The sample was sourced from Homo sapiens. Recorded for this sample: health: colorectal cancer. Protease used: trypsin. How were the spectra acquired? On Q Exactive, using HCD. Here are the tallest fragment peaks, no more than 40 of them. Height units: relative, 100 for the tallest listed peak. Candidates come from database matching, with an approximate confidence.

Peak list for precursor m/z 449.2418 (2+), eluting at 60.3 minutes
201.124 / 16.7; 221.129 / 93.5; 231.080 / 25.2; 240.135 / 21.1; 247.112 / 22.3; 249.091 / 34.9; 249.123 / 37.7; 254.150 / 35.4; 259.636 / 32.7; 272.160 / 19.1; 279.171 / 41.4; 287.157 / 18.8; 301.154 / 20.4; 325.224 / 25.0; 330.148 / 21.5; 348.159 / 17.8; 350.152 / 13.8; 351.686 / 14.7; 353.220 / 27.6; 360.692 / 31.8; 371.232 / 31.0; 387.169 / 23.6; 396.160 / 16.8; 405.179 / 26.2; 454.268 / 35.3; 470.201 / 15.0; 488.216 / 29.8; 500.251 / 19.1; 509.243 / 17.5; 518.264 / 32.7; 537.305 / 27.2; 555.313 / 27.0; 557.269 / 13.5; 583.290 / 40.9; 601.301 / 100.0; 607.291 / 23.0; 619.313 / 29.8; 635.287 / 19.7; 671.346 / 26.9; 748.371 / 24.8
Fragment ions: 279.17 [y2], 272.16 [b3], 371.23 [b4], 518.26 [b5], 619.31 [b6], 509.24 [y4-H2O], 254.15 [b3-H2O], 353.22 [b4-H2O], 454.27 [b5-CH4SO], 500.25 [b5-H2O], 555.31 [b6-CH4SO], 601.30 [b6-H2O], 748.37 [b7-H2O], 330.15 [int(TVM(ox)-H2O)], 348.16 [int(TVM(ox))], 396.16 [int(M(ox)TF)], 405.18 [int(GTVM(ox))]
Peptide matches: {"IGTVM(ox)TFL": "almost certain, 99%"}
PTMs: oxidation on M5 | Chemical formula: C41H68N8O12S | Bond coverage: 4 of 7 | Protein match: D-dopachrome decarboxylase (DDT, P30046) | Position in protein: 111-118 | Taxon: Homo sapiens